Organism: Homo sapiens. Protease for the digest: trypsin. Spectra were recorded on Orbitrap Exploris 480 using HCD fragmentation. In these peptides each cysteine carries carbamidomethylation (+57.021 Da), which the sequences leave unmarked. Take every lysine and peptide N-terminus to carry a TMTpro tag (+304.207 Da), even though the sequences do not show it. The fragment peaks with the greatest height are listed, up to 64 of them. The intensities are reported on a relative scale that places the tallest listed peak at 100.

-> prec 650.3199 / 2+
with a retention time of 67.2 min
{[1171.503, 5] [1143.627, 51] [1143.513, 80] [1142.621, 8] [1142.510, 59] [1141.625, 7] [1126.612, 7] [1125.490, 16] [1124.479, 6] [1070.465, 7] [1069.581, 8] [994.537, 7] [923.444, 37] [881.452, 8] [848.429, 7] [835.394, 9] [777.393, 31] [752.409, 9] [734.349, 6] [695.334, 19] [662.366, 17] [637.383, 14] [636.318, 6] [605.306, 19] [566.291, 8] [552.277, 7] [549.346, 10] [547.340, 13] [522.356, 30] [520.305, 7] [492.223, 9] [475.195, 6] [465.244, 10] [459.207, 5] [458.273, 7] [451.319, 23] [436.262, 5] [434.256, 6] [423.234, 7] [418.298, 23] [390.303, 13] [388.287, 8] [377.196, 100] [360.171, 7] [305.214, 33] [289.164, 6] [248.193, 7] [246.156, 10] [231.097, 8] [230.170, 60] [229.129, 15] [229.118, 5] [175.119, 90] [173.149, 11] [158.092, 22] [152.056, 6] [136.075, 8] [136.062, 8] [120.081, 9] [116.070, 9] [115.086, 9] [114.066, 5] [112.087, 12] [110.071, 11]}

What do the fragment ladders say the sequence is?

The 2+ precursor ion, m/z 650.3199, has neutral mass 1298.625 Da.

Stepping through the y ions from the C-terminus, beginning from water plus a proton (19.018):
y1 175.119: +156.101 = R
y2 246.156: +71.037 = A
y3 377.196: +131.040 = M
y4 492.223: +115.027 = D
y5 605.306: +113.083 = L/I
y6 734.349: +129.043 = E
y7 835.394: +101.045 = T
Step from the last y ion to MH+: 464.24 = C(+57.02) with the terminal +304.21

b ions: N-terminus first, starting mass one proton (1.007):
b1 465.244: +464.237 = C(+57.02) with the terminal +304.21
b2 566.291: +101.047 = T
b3 695.334: +129.043 = E
b5 923.444: +228.110 = tentatively D + L/I, or E + V, or M + P, order unknown
MH+ minus water minus the last b ion: 358.18 = a gap of unknown composition

Record: peptide CTELDMAR, matched; mass 1298.628 Da, calculated. The steps do not tell L from I, so the letters chosen there are not shown by the ladders.

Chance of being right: 99%
Explained peaks: 377.196 (y3), 175.119 (y1), 923.444 (b5), 305.214 (cleaved tag), 158.092 (y1-17), 695.334 (b3), 605.306 (y5), 229.129 (y2-17), 112.087 (Imm-R-17), 246.156 (y2), 465.244 (b1), 492.223 (y4), 835.394 (y7), 566.291 (b2), 360.171 (y3-17), 475.195 (y4-17), 734.349 (y6), 459.207 (int TELD)